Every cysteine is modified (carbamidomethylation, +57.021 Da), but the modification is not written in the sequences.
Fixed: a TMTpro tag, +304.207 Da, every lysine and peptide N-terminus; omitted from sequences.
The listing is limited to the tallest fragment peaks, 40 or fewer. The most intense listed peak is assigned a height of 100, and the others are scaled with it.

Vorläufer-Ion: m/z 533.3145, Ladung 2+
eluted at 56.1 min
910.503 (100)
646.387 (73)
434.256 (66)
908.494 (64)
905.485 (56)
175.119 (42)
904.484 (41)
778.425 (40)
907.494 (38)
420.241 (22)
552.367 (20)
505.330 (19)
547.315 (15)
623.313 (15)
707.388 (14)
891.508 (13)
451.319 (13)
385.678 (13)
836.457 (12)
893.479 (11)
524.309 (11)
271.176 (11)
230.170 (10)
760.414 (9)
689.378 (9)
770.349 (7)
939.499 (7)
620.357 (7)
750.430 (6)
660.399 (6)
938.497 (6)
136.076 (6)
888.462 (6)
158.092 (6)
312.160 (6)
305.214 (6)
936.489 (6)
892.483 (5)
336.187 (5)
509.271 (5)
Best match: DISSALR (95%)
Modifications: only the fixed ones
Molecular formula: C39[13C]7H81N11[15N]2O15
Theoretical neutral mass: 1064.6151 Da
Precursor error: -0.6 ppm
Bond coverage: 5 of 6
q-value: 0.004
Source protein: Ribonuclease inhibitor (RNH1, P13489)
Location: 47-53
Order taken from the database: I2-S3
Labelled peaks:
158.092: y1-17
175.119: y1
271.176: y2-17
305.214: intact tag
420.241: b1
505.330: a2
524.309: parent-18(2+)
620.357: b3
646.387: y6
689.378: b4-18
707.388: b4
750.430: a5
760.414: b5-18
778.425: b5
891.508: b6

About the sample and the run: The specimen is from Homo sapiens. Cell pellets lysed in NP-40 buffer with protease and phosphatase inhibitors; 50 µg protein trypsin-digested, TMTpro labelled, fractionated, and analysed on an Orbitrap Fusion Lumos with MS2 acquisition. Sample conditions: strain: GSC456; material: glioblastoma stem cells; health: glioblastoma; fraction: 04. The peptides come from proteins digested with trypsin. Fragmentation was carried out by HCD, with Orbitrap Fusion Lumos as the instrument.